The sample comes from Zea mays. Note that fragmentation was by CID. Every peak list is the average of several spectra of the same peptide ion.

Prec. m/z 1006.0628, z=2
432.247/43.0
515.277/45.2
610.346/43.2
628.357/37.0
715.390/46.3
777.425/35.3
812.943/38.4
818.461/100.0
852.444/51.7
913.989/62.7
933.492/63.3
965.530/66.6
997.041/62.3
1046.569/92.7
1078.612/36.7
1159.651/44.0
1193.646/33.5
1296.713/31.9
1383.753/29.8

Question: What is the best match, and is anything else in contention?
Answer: ALTTAGISHIIDTTAISIGR, probability 99%

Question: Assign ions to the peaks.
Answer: 432.247: y4, 515.277: b6, 610.346: b7-H2O, 628.357: b7, 715.390: b8, 777.425: y15++, 812.943: y16++, 818.461: y8, 852.444: b9, 913.989: y18++, 933.492: y9, 965.530: b10, 997.041: parent-H2O++, 1046.569: y10, 1078.612: b11, 1159.651: y11, 1193.646: b12, 1296.713: y12, 1383.753: y13

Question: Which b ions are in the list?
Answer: b6, b7, b8, b9, b10, b11 and b12.